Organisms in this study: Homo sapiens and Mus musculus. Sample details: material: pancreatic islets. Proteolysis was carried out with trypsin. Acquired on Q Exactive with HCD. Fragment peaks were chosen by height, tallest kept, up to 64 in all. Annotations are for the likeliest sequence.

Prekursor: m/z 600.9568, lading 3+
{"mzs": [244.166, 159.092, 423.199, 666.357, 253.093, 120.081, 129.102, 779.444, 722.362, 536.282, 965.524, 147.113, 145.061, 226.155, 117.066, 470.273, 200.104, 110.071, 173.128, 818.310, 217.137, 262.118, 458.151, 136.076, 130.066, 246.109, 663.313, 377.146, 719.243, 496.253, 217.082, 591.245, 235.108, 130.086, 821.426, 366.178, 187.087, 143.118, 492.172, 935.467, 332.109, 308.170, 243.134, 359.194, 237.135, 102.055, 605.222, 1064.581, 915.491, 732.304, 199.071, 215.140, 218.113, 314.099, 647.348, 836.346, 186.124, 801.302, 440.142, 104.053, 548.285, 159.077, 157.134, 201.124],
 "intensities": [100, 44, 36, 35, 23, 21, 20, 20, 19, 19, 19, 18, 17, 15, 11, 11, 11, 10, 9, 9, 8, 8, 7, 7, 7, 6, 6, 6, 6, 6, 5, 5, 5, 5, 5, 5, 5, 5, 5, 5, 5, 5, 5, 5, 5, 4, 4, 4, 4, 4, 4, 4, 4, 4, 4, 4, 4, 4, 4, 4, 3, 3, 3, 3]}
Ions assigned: 147.11 y(1) +K, 244.17 y(2) +P, 359.19 y(3) +D, 496.25 y(4) +H, 666.36 y(6) +GL, 779.44 y(7) +I, 965.52 y(8) +W, 1064.58 y(9) +V, 145.06 b(2) +SG, 246.11 b(3) +T, 836.35 b(8), 129.10 y(1)-H2O, 130.09 y(1)-NH3, 226.16 y(2)-H2O, 458.15 b(5)-H2O, 605.22 b(6)-H2O, 117.07 a(2), 218.11 a(3), 159.08 internal-GT, 199.07 internal-TD-H2O, 217.08 internal-TD, 253.09 internal-HD, 262.12 internal-FN, 314.10 internal-TDD-H2O, 332.11 internal-TDD, 366.18 internal-LHD, 377.15 internal-DFN, 423.20 internal-GLHD, 492.17 internal-DDFN, 110.07 immonium H, 120.08 immonium F, 159.09 immonium W
Putative IDs:
* SGTDDFNVWIGLHDPK (prob. 0.99)
Mods: none; Calculated mass: 1799.8479 Da; Error: +0.4 ppm; Cleavages seen: 10 of 15; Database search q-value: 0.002; Protein's organism: Homo sapiens; Precursor neutral mass: 1799.849 Da; Peptide ends: one end was not made by the enzyme; Stretches of unproven order: S1-G2, D4-N7, G11-L12